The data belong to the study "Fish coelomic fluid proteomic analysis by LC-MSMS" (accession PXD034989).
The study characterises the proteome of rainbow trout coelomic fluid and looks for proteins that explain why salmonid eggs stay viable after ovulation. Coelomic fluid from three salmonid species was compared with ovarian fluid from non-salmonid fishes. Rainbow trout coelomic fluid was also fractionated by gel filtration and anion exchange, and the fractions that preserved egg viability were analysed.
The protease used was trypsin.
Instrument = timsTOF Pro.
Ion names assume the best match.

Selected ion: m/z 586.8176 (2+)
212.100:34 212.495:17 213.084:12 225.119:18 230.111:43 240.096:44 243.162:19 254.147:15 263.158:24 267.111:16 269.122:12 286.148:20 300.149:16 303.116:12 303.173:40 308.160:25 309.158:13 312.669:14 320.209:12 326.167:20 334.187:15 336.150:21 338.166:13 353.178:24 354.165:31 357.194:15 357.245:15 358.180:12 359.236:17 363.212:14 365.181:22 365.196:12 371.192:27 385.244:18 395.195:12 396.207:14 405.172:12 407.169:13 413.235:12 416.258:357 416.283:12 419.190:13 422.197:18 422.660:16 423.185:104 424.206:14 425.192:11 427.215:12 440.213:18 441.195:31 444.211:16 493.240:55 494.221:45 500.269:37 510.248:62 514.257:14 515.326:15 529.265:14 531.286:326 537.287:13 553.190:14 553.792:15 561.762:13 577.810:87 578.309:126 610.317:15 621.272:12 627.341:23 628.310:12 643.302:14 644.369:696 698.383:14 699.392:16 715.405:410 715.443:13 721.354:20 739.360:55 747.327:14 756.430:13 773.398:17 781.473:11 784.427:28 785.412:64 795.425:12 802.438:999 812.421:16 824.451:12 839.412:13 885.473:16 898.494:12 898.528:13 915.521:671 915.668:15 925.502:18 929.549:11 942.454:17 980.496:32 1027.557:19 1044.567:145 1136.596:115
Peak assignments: 230.111 a2; 240.096 b2-H2O; 286.148 y2-NH3; 303.173 y2; 353.178 b3-H2O; 354.165 b3-NH3; 371.192 b3; 385.244 internal LSAI; 413.235 internal AIDI; 416.258 y3; 440.213 b4-H2O; 441.195 b4-NH3; 514.257 y4-NH3; 529.265 b5; 531.286 y4; 577.810 precursor-H2O++; 627.341 y5-NH3; 644.369 y5; 698.383 y6-NH3; 715.405 y6; 739.360 b7-H2O; 784.427 y7-H2O; 785.412 y7-NH3; 802.438 y7; 898.494 y8-NH3; 915.521 y8; 980.496 b9-H2O; 1044.567 y9
Candidate sequences: {"QELSAIDIQR": "99%"}
Modifications: none | Calculated monoisotopic mass: 1171.6197 Da | Precursor mass error: +0.8 ppm | Cleavages seen: 8 of 9 | Source protein: Metalloendopeptidase (LOC113064352, A0A6P6M2D4) | Residues: 254-263 | Order not fixed by the main ion series: Q9-R10